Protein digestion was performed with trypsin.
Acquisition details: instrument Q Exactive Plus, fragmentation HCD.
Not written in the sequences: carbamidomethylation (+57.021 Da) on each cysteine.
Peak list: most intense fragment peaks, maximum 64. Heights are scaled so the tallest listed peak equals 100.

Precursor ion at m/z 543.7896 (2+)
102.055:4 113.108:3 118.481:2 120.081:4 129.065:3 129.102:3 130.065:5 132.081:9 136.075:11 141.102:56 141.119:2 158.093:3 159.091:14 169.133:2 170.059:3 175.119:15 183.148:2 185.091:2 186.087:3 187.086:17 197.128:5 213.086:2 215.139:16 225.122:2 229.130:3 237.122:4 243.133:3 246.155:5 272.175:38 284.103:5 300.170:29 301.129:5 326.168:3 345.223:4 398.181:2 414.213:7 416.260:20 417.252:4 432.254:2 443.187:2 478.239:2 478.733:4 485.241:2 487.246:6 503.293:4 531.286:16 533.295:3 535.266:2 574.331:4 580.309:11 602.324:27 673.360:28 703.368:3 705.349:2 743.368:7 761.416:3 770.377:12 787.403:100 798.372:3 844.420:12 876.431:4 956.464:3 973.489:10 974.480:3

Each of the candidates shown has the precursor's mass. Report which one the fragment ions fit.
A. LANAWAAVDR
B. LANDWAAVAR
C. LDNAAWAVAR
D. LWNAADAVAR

Best fit: D
How many b and y ions does each candidate match? 4 for A, 6 for B, 7 for C and 12 for D.

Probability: 99%
Interpreted peaks:
158.093: y1-17
159.091: Imm-W
175.119: y1
186.087: NA internal
229.130: y2-17
246.155: y2
272.175: a2
300.170: b2
301.129: WN internal
345.223: y3
414.213: b3
416.260: y4
478.239: y9-18^2
478.733: y9-17^2
487.246: y9^2
531.286: y5
602.324: y6
673.360: y7
770.377: y8-17
787.403: y8
956.464: y9-17
973.489: y9